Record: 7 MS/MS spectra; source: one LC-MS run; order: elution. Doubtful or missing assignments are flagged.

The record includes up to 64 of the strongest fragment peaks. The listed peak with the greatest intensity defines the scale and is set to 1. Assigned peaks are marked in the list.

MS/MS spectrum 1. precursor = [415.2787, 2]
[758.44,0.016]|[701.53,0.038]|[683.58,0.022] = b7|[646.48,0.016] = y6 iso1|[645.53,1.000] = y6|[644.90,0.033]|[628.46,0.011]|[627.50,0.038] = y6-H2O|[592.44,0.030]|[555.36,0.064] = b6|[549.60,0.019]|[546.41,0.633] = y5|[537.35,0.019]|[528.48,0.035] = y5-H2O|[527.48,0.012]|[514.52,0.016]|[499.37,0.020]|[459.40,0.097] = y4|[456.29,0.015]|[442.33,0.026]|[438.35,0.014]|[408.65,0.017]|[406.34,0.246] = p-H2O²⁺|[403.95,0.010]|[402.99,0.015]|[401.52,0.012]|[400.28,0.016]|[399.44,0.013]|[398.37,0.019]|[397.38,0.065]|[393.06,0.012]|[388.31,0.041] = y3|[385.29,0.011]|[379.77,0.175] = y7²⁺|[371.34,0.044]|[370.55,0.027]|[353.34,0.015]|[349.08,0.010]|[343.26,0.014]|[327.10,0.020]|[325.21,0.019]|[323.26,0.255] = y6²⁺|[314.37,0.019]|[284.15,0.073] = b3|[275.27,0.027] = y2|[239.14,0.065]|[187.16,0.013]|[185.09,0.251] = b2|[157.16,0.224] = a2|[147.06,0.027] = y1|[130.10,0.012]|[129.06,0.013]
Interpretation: ALVSALKK
Estimated confidence: 99%
Next best: n/a

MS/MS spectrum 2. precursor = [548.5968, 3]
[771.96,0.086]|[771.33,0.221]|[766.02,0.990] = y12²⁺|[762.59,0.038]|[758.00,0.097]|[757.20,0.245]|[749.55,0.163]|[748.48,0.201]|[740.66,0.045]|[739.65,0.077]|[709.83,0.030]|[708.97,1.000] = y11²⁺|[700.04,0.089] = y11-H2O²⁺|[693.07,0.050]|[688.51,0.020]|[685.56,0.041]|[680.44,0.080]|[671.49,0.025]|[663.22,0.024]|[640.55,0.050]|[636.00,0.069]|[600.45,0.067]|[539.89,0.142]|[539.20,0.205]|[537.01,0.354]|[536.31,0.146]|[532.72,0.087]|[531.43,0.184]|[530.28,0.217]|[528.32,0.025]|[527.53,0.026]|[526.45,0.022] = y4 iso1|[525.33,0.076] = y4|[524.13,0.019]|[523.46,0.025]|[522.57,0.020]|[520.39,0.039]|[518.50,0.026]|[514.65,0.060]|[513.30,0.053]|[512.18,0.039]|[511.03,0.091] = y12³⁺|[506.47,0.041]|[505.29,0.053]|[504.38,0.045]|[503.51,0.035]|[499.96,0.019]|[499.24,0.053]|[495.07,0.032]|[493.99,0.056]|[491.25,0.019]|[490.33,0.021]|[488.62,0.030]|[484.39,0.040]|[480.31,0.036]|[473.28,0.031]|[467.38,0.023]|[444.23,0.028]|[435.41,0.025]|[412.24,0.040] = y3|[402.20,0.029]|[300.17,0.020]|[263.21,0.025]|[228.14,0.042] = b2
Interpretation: INGC[+57.0215]HYC[+57.0215]VDIHKK
Estimated confidence: 99%
Next best: n/a

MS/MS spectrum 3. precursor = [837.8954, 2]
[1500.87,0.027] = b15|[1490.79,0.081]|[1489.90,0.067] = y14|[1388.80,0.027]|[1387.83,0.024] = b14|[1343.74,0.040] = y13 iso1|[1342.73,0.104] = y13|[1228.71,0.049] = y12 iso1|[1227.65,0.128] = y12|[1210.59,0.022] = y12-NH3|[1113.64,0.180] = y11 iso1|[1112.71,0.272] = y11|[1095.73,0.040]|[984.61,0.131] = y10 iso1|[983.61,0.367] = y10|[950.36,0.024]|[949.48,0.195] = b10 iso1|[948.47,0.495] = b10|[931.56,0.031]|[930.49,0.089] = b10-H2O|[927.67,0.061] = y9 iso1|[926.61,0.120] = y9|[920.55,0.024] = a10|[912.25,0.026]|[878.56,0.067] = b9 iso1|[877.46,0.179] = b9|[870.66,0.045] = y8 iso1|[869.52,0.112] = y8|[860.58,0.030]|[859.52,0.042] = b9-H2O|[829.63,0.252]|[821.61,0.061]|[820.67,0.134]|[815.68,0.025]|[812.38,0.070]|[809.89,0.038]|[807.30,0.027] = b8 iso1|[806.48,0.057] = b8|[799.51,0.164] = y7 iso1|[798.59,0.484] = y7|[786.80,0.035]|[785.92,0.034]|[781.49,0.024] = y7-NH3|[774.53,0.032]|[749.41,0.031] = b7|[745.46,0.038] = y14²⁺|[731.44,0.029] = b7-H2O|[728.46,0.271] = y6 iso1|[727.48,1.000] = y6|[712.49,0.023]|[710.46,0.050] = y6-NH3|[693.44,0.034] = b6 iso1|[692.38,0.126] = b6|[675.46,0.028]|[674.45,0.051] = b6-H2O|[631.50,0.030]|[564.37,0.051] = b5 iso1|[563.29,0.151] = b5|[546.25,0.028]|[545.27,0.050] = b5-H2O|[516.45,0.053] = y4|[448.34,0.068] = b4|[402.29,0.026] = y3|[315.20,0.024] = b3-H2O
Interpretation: GKFDDEGGAAPNNNLR
Estimated confidence: 99%
Next best: n/a

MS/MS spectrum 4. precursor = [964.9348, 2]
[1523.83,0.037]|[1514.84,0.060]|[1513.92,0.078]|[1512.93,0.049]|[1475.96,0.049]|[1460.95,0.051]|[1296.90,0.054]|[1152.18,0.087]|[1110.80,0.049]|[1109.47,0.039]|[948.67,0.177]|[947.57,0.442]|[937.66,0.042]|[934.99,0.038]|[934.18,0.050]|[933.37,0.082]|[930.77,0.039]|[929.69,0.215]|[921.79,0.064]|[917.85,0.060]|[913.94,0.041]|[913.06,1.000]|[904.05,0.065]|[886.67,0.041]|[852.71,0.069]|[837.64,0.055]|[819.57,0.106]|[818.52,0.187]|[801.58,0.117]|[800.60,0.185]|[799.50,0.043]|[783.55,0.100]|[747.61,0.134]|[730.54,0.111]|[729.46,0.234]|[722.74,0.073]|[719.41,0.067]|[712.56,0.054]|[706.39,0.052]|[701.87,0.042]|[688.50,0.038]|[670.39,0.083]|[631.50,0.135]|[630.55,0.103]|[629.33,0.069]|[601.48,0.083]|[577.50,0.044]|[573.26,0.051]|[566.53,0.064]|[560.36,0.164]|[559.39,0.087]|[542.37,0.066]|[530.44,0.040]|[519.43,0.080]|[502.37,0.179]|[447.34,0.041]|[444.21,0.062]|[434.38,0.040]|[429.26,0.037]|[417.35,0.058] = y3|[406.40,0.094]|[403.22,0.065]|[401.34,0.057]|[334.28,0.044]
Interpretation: YSREEMSNIWTDQNR
Estimated confidence: 60%
Next best: n/a

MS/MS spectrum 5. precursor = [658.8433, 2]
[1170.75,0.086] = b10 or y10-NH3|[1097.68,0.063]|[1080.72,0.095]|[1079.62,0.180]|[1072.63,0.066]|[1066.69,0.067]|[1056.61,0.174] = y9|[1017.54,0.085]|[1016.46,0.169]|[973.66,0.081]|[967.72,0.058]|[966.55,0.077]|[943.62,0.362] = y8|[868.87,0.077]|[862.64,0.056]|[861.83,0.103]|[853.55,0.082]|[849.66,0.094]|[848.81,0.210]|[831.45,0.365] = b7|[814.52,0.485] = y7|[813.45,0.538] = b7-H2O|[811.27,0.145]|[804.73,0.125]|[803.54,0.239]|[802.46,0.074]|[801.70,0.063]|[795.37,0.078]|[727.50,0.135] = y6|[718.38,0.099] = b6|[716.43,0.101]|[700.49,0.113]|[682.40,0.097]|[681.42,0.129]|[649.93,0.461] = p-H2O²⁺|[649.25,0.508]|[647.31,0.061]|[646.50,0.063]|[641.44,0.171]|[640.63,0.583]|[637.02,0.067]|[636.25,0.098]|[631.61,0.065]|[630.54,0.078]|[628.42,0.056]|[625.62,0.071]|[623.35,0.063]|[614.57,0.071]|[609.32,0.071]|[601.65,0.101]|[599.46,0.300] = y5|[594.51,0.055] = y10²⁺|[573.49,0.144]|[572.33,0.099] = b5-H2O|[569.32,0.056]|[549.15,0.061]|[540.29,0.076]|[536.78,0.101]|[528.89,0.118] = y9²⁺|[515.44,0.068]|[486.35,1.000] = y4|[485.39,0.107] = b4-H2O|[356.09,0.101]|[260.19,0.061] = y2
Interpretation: EMIESQLPEIK
Estimated confidence: 99%
Next best: n/a

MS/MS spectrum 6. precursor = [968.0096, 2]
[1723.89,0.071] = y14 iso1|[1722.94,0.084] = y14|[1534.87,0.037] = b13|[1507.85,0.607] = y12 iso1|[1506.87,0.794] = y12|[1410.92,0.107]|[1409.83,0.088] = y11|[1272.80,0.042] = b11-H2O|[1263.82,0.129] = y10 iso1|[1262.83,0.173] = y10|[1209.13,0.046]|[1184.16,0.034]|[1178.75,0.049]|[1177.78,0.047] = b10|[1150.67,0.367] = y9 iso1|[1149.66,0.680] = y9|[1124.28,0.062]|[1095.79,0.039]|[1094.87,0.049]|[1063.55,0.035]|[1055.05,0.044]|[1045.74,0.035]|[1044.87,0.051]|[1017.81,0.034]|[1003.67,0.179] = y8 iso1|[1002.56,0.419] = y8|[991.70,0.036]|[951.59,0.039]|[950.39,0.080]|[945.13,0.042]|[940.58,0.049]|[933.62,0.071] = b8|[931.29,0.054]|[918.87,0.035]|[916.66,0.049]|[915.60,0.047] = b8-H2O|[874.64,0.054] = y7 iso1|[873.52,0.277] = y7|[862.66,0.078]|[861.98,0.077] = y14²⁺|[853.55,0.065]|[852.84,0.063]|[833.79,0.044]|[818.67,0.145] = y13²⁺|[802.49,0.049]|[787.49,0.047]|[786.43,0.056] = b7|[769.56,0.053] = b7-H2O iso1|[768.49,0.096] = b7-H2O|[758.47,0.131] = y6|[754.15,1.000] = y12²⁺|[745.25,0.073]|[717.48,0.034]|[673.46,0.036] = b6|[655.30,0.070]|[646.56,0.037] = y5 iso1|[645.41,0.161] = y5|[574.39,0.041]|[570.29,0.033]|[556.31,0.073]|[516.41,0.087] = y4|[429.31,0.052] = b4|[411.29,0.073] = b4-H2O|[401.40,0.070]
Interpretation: VLSEPFLFEDIEDILR
Estimated confidence: 99%
Next best: n/a

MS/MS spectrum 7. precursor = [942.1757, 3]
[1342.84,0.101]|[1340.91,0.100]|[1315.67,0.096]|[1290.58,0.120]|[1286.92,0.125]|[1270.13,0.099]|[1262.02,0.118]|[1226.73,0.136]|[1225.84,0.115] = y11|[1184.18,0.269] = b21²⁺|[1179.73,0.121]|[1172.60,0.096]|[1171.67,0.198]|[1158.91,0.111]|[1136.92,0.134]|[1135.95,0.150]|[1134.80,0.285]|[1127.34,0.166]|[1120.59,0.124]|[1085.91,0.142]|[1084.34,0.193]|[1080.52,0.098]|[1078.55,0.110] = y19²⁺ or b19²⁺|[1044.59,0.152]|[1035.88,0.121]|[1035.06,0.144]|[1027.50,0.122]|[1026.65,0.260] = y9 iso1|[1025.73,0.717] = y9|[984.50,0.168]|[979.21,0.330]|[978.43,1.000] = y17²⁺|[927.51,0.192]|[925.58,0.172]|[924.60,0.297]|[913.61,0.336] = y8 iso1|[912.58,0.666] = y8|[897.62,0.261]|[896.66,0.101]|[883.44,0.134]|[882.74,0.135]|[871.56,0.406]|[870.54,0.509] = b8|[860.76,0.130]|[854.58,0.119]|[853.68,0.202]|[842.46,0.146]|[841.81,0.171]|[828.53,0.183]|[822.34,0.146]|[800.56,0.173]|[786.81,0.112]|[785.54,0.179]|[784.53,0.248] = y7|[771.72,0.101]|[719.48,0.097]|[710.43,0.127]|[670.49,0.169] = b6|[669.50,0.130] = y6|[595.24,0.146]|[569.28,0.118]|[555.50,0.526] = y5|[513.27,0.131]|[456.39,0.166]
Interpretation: LNVDIDSLPLQDLYSIIQDNPGLLR
Estimated confidence: 90%
Next best: n/a

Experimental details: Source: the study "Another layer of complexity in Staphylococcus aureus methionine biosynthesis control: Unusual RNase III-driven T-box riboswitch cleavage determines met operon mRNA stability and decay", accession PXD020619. Sample species: Staphylococcus aureus subsp. aureus str. Newman. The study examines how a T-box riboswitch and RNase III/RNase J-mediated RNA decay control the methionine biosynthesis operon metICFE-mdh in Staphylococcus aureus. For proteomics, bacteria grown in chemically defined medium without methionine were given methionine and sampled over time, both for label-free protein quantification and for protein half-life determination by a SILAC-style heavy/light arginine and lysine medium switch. Digest: trypsin. Method used for fragmentation: CID. Fragments were measured at unit resolution, so match them within 0.5 m/z.